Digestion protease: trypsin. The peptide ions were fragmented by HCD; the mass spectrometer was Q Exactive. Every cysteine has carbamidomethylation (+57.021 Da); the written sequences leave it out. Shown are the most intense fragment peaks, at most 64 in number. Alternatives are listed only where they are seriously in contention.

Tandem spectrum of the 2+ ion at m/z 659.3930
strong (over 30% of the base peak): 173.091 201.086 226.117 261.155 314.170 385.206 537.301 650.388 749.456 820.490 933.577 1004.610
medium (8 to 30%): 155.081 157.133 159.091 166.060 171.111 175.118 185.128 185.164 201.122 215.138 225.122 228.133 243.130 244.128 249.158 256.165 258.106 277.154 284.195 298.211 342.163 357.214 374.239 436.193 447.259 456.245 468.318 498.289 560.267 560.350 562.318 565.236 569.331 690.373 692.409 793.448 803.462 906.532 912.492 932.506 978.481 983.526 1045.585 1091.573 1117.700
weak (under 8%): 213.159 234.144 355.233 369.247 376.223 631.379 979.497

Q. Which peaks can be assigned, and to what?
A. 157.133 int LA-CO, 171.111 int AV, 173.091 a2, 185.128 int LA, 185.164 int VL-CO, 201.086 b2, 213.159 int VL, 228.133 int LN, 244.128 y2-NH3, 249.158 int LY-CO, 256.165 int ALA, 261.155 y2, 277.154 int LY, 284.195 int LAV, 298.211 int LAL, 314.170 b3, 355.233 int ALAV, 357.214 y3-NH3, 369.247 int LALA, 374.239 y3, 376.223 int VLY, 385.206 b4, 447.259 int AVLY, 498.289 b5, 537.301 y4, 569.331 b6, 650.388 y5, 749.456 y6, 803.462 y7-NH3, 820.490 y7, 933.577 y8, 1004.610 y9, 1117.700 y10

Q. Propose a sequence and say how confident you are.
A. AELALAVLYLNK - 99%

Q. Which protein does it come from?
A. Peroxisomal membrane protein 11C (LOC104211187, A0A1U7UQX1, Nicotiana sylvestris), residues 9 to 20; it is shared, with other genes numbering 9.